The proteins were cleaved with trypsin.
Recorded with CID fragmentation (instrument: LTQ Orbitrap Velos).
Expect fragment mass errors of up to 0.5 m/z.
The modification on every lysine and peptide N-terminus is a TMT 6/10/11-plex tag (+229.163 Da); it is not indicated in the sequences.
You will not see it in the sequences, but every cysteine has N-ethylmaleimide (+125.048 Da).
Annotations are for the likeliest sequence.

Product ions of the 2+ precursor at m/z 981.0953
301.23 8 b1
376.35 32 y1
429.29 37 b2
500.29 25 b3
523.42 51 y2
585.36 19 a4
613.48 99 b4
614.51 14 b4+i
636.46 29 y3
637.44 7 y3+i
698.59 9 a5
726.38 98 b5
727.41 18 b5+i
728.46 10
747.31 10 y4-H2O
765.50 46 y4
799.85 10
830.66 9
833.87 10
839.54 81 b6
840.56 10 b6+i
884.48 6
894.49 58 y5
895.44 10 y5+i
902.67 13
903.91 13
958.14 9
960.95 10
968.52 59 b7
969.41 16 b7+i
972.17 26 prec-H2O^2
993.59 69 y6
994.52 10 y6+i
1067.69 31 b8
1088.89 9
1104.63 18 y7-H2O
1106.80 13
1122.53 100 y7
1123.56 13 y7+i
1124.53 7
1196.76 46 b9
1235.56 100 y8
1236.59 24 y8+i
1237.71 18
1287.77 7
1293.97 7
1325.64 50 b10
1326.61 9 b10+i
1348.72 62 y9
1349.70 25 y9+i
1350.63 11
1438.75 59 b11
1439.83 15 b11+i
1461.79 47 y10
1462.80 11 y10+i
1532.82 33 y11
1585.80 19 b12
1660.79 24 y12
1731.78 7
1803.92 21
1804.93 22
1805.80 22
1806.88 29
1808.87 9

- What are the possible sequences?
  AQALLLEVEEIFK - 99%

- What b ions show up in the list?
  b1, b2, b3, b4, b5, b6, b7, b8, b9, b10, b11 and b12.